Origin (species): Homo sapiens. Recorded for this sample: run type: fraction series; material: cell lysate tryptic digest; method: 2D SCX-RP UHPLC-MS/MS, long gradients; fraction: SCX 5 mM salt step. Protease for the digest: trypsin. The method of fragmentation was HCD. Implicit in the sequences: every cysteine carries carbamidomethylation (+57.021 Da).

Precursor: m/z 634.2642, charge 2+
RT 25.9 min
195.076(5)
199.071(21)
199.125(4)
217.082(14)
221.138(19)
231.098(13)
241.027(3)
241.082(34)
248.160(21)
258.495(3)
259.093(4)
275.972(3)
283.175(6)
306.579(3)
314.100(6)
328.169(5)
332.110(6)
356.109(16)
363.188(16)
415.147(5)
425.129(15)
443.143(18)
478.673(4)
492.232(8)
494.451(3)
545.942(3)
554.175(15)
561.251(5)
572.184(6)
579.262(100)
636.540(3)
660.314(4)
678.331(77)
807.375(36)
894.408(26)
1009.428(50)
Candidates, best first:
  EQ[Deamidated]DSEVSEDTK (99%)
Theoretical neutral mass: 1266.5099 Da; Mass error: +3.1 ppm; Explained intensity: 83%; Protein: SWI/SNF complex subunit SMARCC1 (SMARCC1, Q92922); Location: 819-829; Protein's organism: Homo sapiens; Observed mass: 1266.514 Da; Residues whose order the peaks leave open: E1-Q2, T10-K11
Assigned peaks:
199.071 int. SE-H2O
217.082 int. SE
231.098 a2
241.082 b2-H2O
248.160 y2
259.093 b2
314.100 int. Q[Deamidated]DS-H2O
332.110 int. Q[Deamidated]DS
356.109 b3-H2O
363.188 y3
443.143 b4-H2O
492.232 y4
561.251 y5-H2O
572.184 b5-H2O
579.262 y5
660.314 y6-H2O
678.331 y6
807.375 y7
894.408 y8
1009.428 y9